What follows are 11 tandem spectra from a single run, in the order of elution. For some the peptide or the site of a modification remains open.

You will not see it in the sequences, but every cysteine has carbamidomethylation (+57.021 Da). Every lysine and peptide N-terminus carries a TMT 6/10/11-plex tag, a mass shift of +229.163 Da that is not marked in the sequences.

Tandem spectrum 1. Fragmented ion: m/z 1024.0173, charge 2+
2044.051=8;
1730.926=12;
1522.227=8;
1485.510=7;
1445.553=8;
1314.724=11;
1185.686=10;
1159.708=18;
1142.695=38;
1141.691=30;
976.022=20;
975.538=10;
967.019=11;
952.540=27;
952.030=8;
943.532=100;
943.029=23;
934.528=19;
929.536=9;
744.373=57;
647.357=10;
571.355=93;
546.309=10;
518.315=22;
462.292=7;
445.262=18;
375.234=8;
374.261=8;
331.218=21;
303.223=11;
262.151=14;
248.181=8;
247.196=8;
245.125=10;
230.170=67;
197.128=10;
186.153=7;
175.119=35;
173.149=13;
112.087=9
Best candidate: TNTM[Oxidation]NGSKS[Phospho]PVISR as its M+1 isotope (0.75); alternatively TNTM[Oxidation]NGS[Phospho]KSPVISR as its M+1 isotope (0.10); alternatively TNT[Phospho]M[Oxidation]N[Deamidated]GSKSPVISR (0.05)
Species: Homo sapiens
Neutral mass: 2046.020 Da (M+1 peak)
Marked peaks for the first candidate: 112.087 [imm R-NH3]; 175.119 [y1]; 230.170 [tag ion]; 245.125 [y2-NH3]; 262.151 [y2]; 303.223 [a1]; 331.218 [b1]; 375.234 [y3]; 445.262 [b2]; 518.315 [a3]; 546.309 [b3]; 571.355 [y5]; 1141.691 [y9-H3PO4]; 1142.695 [y9-H3PO4 M+1]

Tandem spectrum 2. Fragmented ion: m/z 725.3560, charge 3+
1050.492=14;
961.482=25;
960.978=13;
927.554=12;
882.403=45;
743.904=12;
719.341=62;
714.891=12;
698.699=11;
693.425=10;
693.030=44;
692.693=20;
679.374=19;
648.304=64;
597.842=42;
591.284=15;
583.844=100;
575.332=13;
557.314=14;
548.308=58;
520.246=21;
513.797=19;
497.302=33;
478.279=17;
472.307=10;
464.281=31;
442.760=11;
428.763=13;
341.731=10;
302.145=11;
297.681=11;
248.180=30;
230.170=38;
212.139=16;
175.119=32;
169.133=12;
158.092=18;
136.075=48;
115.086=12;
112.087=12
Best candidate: GARPVSSAAS[Phospho]VYAGAGGSGSR (0.99)
PTMs: phosphorylation on S10
Formula: C84[13C]4H146N28[15N]O33P
Species: Homo sapiens
Neutral mass: 2173.046 Da
Peptide ends: one end was not made by the enzyme
Marked peaks: 112.087 [imm R-NH3]; 136.075 [imm Y]; 158.092 [y1-NH3]; 175.119 [y1]; 230.170 [tag ion]; 297.681 [b4-NH3^2]; 302.145 [y3-NH3]; 442.760 [b7^2]; 478.279 [b8^2]; 497.302 [b3-NH3]; 513.797 [b9^2]; 520.246 [y6]; 548.308 [b10-H3PO4^2]; 591.284 [y7]; 597.842 [b11-H3PO4^2]; 648.304 [y8]; 679.374 [b12-H3PO4^2]; 692.693 [p-H3PO4^3]; 693.030 [p-H3PO4^3 M+1]; 693.425 [b5-NH3]; 714.891 [b13-H3PO4^2]; 719.341 [y9]; 882.403 [y10]; 1050.492 [y12-H3PO4]

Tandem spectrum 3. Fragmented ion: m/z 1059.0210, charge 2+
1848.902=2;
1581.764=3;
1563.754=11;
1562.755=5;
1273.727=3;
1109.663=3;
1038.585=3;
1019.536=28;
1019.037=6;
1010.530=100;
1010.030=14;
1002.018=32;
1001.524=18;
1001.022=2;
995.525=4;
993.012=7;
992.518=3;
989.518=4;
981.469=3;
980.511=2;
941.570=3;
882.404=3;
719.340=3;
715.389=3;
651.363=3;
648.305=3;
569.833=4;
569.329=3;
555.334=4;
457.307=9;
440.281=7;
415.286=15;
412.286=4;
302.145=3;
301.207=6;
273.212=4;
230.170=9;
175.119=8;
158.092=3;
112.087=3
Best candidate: ARPVSSAAS[Phospho]VYAGAGGSGSR (0.40); alternatively ARPVSS[Phospho]AASVYAGAGGSGSR (0.25); alternatively ARPVS[Phospho]SAASVYAGAGGSGSR (0.25)
Localization is not certain.
Species: Homo sapiens
Neutral mass: 2116.027 Da
Marked peaks for the first candidate: 112.087 [imm R-NH3]; 158.092 [y1-NH3]; 175.119 [y1]; 230.170 [tag ion]; 273.212 [a1]; 301.207 [b1]; 302.145 [y3-NH3]; 440.281 [b2-NH3]; 457.307 [b2]; 569.329 [b10-H3PO4^2]; 569.833 [b10-H3PO4^2 M+1]; 648.305 [y8]; 719.340 [y9]; 882.404 [y10]; 981.469 [y11]; 1010.030 [p-H3PO4^2]; 1038.585 [b9-H3PO4]; 1562.755 [y18-H3PO4]

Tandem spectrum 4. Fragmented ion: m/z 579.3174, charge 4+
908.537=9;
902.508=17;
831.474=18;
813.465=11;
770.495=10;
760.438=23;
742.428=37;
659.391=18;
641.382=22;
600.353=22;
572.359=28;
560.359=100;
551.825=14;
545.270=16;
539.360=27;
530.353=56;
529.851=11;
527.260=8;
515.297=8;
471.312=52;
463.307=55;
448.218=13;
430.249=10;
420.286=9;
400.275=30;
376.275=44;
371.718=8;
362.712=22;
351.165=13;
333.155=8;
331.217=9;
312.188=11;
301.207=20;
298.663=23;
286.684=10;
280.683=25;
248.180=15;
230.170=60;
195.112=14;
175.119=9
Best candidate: AVATSTAAPPPPSS[Phospho]PLPSK (0.80); alternatively AVATSTAAPPPPS[Phospho]SPLPSK (0.20)
Localization is not certain.
Species: Homo sapiens
Neutral mass: 2313.240 Da
Marked peaks for the first candidate: 195.112 [internal PP]; 230.170 [tag ion]; 280.683 [y3^2]; 301.207 [b1]; 376.275 [y1]; 400.275 [b2]; 463.307 [y2]; 471.312 [b3]; 560.359 [y3]; 572.359 [b4]; 641.382 [b5-H2O]; 659.391 [b5]; 742.428 [b6-H2O]; 760.438 [b6]; 770.495 [y5]; 813.465 [b7-H2O]; 831.474 [b7]; 902.508 [b8]

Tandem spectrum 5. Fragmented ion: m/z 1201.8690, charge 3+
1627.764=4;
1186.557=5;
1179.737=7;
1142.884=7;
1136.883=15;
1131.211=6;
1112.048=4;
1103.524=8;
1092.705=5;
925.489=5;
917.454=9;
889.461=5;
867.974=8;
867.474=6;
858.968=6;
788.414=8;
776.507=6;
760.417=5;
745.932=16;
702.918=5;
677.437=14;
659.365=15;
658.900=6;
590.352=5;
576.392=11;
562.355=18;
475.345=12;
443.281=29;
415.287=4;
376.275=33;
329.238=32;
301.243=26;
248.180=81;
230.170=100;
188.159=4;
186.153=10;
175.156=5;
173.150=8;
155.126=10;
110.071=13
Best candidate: VNFS[Phospho]EEGETEEDDQDSSHSS[Phospho]VTTVKAR as its M+2 isotope (0.15); alternatively VNFS[Phospho]EEGETEEDDQDSSHS[Phospho]SVTTVKAR as its M+2 isotope (0.15); alternatively VNFS[Phospho]EEGETEEDDQDS[Phospho]SHSSVTTVKAR as its M+2 isotope (0.15); alternatively VNFS[Phospho]EEGETEEDDQDSS[Phospho]HSSVTTVKAR as its M+2 isotope (0.10)
Localization is not certain.
Neutral mass: 3602.585 Da (M+2 peak)
Marked peaks for the first candidate: 110.071 [imm H]; 230.170 [tag ion]; 301.243 [a1]; 329.238 [b1]; 415.287 [a2]; 443.281 [b2]; 562.355 [a3]; 590.352 [b3]; 659.365 [b4-H3PO4]; 788.414 [b5-H3PO4]; 917.454 [b6-H3PO4]; 1103.524 [b8-H3PO4]

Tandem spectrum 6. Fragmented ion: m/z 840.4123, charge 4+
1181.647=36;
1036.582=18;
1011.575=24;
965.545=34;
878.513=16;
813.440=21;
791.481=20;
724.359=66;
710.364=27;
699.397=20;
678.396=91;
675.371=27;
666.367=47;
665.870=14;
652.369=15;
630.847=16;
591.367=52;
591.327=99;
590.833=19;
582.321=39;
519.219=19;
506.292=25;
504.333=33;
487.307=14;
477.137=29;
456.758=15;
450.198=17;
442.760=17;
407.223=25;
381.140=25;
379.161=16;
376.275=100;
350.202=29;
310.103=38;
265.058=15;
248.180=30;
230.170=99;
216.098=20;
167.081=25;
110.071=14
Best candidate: RTPN[Deamidated]NVVS[Phospho]TPAPS[Phospho]PDASQLASSLSSQK (0.90)
PTMs: deamidation on N4, phosphorylation on S8 and phosphorylation on S13
Formula: C130[13C]8H232N36[15N]2O54P2
Species: Homo sapiens
Neutral mass: 3357.620 Da
Marked peaks: 216.098 [internal SQ]; 230.170 [tag ion]; 265.058 [internal PS[Phospho]]; 350.202 [b4^2]; 376.275 [y1]; 407.223 [b5^2]; 456.758 [b6^2]; 477.137 [internal PS[Phospho]PD]; 487.307 [y2-NH3]; 504.333 [y2]; 506.292 [b7^2]; 591.327 [b9-H3PO4^2]; 591.367 [y3]; 630.847 [y10-NH3^2]; 675.371 [b11-H3PO4^2]; 678.396 [y4]; 699.397 [b4]; 724.359 [b11^2]; 791.481 [y5]; 813.440 [b5]; 878.513 [y6]; 965.545 [y7]; 1011.575 [b7]; 1036.582 [y8]; 1181.647 [b9-H3PO4]

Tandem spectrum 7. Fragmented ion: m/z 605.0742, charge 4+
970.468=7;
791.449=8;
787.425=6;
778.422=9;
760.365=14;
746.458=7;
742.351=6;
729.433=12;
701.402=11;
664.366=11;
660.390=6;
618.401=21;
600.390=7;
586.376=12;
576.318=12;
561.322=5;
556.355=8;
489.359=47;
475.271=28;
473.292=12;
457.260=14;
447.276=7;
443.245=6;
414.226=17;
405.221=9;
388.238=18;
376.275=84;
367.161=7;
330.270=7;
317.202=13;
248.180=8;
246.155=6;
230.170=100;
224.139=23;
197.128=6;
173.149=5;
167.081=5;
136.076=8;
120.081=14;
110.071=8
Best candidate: SASQ[Deamidated]S[Phospho]SLDKLDQELK (0.90)
PTMs: deamidation on Q4 and phosphorylation on S5
Formula: C92[13C]12H177N21[15N]3O38P
Species: Homo sapiens
Neutral mass: 2416.268 Da
Marked peaks: 230.170 [tag ion]; 317.202 [b1]; 376.275 [y1]; 388.238 [b2]; 447.276 [a3]; 457.260 [b3-H2O]; 473.292 [internal DK]; 475.271 [b3]; 489.359 [y2]; 586.376 [internal LDK]; 600.390 [y3-H2O]; 618.401 [y3]; 701.402 [internal DKLD]; 729.433 [y4-NH3]; 746.458 [y4]; 760.365 [b6-H3PO4]; 787.425 [b11-H3PO4^2]

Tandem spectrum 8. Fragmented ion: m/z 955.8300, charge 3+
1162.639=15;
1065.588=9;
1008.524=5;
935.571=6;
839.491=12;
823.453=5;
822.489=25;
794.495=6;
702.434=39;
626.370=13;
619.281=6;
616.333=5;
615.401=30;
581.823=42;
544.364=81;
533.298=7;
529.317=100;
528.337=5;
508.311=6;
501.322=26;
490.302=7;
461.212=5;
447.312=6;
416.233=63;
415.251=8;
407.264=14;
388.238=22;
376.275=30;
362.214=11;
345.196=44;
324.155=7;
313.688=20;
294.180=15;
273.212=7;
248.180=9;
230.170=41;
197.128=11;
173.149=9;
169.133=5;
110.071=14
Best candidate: QHGSNTFTVKAQPS[Phospho]DNAPAK (0.30); alternatively TLDLLVT[Phospho]PHKS[Phospho]TDLT[Phospho]VGK (0.05); alternatively TLDLLVT[Phospho]PHKST[Phospho]DLT[Phospho]VGK (0.05)
Neutral mass: 2864.468 Da
Marked peaks for the first candidate: 110.071 [imm H]; 230.170 [tag ion]; 376.275 [y1]; 447.312 [y2]; 544.364 [y3]; 615.401 [y4]

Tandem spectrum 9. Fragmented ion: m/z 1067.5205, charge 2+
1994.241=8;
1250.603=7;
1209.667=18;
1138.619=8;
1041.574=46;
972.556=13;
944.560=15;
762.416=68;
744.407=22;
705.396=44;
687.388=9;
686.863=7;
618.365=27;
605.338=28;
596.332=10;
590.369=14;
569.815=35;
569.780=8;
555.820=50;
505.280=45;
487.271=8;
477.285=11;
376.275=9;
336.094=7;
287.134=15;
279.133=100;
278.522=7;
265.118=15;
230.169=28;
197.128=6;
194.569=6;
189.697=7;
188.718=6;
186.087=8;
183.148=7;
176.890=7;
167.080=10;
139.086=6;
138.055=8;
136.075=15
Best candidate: TSSISGPLS[Phospho]PAYTGQVPY (0.99)
PTMs: phosphorylation on S9
Formula: C90[13C]4H146N20[15N]O33P
Species: Homo sapiens
Neutral mass: 2133.026 Da
Peptide ends: one end was not made by the enzyme
Marked peaks: 136.075 [imm Y]; 186.087 [internal GQ]; 197.128 [internal VP]; 230.169 [tag ion]; 265.118 [internal YT]; 279.133 [y2]; 287.134 [internal TGQ]; 336.094 [internal S[Phospho]PA]; 477.285 [a3]; 487.271 [b3-H2O]; 505.280 [b3]; 590.369 [a4]; 618.365 [b4]; 687.388 [b5-H2O]; 705.396 [b5]; 744.407 [b6-H2O]; 762.416 [b6]; 944.560 [a8]; 972.556 [b8]; 1041.574 [b9-H3PO4]; 1138.619 [b10-H3PO4]; 1209.667 [b11-H3PO4]

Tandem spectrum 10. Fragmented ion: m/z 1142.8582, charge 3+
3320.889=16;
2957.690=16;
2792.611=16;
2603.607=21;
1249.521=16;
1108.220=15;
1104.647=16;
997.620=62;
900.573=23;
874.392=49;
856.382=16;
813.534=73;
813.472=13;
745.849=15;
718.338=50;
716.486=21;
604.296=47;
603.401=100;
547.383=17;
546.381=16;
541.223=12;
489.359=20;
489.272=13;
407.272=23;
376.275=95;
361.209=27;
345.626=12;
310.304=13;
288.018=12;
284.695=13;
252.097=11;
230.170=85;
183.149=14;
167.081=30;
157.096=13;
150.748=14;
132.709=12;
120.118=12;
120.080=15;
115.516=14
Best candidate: MQN[Deamidated]NS[Phospho]S[Phospho]PSISPNTSFTSDGSPSPLGGIK (0.85)
PTMs: deamidation on N3, phosphorylation on S5 and phosphorylation on S6
Formula: C133[13C]8H228N34[15N]2O56P2S
Species: Homo sapiens
Neutral mass: 3425.553 Da
Marked peaks: 120.080 [imm F]; 230.170 [tag ion]; 361.209 [b1]; 376.275 [y1]; 407.272 [y6^2]; 489.272 [b2]; 489.359 [y2]; 546.381 [y3]; 603.401 [y4]; 604.296 [b3]; 716.486 [y5]; 718.338 [b4]; 813.534 [y6]; 900.573 [y7]; 997.620 [y8]

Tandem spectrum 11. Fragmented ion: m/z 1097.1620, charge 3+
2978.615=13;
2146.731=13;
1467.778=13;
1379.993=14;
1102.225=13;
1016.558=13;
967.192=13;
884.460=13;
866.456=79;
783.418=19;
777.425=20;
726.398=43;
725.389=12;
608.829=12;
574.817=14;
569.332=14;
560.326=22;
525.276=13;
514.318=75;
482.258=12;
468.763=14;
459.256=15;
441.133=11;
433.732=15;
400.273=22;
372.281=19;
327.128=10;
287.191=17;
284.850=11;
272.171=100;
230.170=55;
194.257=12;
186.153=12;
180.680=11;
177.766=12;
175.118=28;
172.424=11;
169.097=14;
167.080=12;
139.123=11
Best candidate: GLNPDGT[Phospho]PALS[Phospho]TLGGFS[Phospho]PASKPSS[Phospho]PR (0.35); alternatively GLNPDGT[Phospho]PALST[Phospho]LGGFS[Phospho]PASKPSS[Phospho]PR (0.25); alternatively GLNPDGT[Phospho]PALS[Phospho]T[Phospho]LGGFSPASKPSS[Phospho]PR (0.05)
Localization is not certain.
Neutral mass: 3288.464 Da
Marked peaks for the first candidate: 169.097 [internal PA]; 175.118 [y1]; 230.170 [tag ion]; 272.171 [y2]; 287.191 [b1]; 327.128 [internal NPD]; 372.281 [a2]; 400.273 [b2]; 514.318 [b3]; 525.276 [y5-H3PO4]; 569.332 [y9-H3PO4^2]; 726.398 [b5]; 783.418 [b6]; 866.456 [b7-H3PO4]

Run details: The sample was obtained from Homo sapiens. Recorded for this sample: strain: HuCCT1; material: biliary tract cancer cells; extract: IMAC phosphopeptide enrichment. Digestion protease: trypsin. Data were collected on Q Exactive.